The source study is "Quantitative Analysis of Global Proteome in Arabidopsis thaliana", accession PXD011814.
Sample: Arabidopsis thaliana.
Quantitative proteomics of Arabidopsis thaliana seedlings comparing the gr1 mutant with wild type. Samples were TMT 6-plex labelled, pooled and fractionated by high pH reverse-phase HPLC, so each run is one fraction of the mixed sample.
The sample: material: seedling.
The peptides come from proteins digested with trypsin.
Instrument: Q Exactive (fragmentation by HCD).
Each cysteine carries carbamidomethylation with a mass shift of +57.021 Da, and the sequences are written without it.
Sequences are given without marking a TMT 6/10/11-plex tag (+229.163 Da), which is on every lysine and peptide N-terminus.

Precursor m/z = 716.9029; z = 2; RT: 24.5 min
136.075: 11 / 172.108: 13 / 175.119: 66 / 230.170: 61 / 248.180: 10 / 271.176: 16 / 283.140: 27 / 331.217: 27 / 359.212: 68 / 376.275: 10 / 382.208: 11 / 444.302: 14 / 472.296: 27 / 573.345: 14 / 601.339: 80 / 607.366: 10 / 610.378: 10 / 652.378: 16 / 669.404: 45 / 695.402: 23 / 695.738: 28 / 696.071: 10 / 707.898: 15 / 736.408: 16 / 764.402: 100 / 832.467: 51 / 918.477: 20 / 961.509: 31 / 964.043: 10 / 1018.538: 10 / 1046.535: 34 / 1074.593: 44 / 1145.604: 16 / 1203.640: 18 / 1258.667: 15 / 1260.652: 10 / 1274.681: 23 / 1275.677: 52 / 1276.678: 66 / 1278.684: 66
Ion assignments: 764.402 is b4 | 601.339 is b3 | 359.212 is b1 | 175.119 is y1 | 230.170 is cleaved tag | 832.467 is y7 | 669.404 is y6 | 1074.593 is y9 | 1046.535 is b7 | 961.509 is y8 | 331.217 is a1 | 283.140 is int PGQ | 472.296 is b2 | 918.477 is b6 | 1145.604 is b8 | 652.378 is y6-NH3 | 271.176 is y2-NH3 | 736.408 is a4 | 707.898 is precursor-H2O^2 | 573.345 is a3 | 444.302 is a2 | 382.208 is int PGQV | 136.075 is Imm-Y | 1018.538 is a7
First choice: EIEYPGQVLR
Est. probability: 99%
Molecular formula: C62[13C]4H106N15[15N]O19 | Theoretical neutral mass: 1431.7925 Da | Error: -0.9 ppm | Intensity explained: 69% | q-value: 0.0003 | Observed mass: 1431.791 Da | Order not shown by the fragments: P5-G6